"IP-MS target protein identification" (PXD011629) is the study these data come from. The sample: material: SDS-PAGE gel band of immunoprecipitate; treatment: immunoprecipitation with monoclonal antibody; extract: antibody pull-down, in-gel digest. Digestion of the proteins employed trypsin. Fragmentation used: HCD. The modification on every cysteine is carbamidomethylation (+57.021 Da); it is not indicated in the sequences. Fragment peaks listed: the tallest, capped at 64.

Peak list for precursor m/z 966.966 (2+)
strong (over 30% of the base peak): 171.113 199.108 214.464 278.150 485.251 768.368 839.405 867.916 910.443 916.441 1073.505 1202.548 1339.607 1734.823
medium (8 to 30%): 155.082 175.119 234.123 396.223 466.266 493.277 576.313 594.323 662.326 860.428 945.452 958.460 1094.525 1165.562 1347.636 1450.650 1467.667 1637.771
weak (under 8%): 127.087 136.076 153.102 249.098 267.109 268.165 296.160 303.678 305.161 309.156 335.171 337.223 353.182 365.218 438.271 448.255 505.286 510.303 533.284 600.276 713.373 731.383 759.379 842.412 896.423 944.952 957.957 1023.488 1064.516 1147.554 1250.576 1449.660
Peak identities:
* 127.087 = internal PG-CO
* 136.076 = immonium Y
* 155.082 = internal PG
* 171.113 = a2
* 175.119 = y1
* 199.108 = b2
* 249.098 = internal HE-H2O
* 267.109 = internal HE
* 268.165 = a3
* 278.150 = b3-H2O
* 296.160 = b3
* 305.161 = y2-NH3
* 335.171 = b4-H2O
* 353.182 = b4
* 365.218 = internal PPGL
* 396.223 = internal PGLQ
* 438.271 = a5
* 448.255 = b5-H2O
* 466.266 = b5
* 485.251 = y3
* 493.277 = internal PPGLQ
* 533.284 = internal PGLQH
* 576.313 = b6-H2O
* 594.323 = b6
* 600.276 = y4
* 662.326 = internal PGLQHE
* 713.373 = b7-H2O
* 731.383 = b7
* 768.368 = y6
* 839.405 = y7
* 842.412 = b8-H2O
* 860.428 = b8
* 867.916 = y15++
* 910.443 = y8
* 916.441 = y16++
* 957.957 = parent-H2O++
* 958.460 = parent-NH3++
* 1023.488 = b9
* 1073.505 = y9
* 1094.525 = b10
* 1147.554 = b11-H2O
* 1165.562 = b11
* 1202.548 = y10
* 1339.607 = y11
* 1449.660 = y12-H2O
* 1450.650 = y12-NH3
* 1467.667 = y12
* 1637.771 = y14
* 1734.823 = y15
Proposed peptide: TPPGLQHEYAAPADYFR
Confidence in the match: 99%
Next best: n/a
Modifications: none
Molecular formula: C89H125N23O26
Source protein: Nucleoporin p58/p45 (NUP58, Q9BVL2)
Location: 331-347
Protein's organism: Homo sapiens
Neutral mass: 1931.917 Da
Residues the ladder does not order: P12-A13, Y15-F16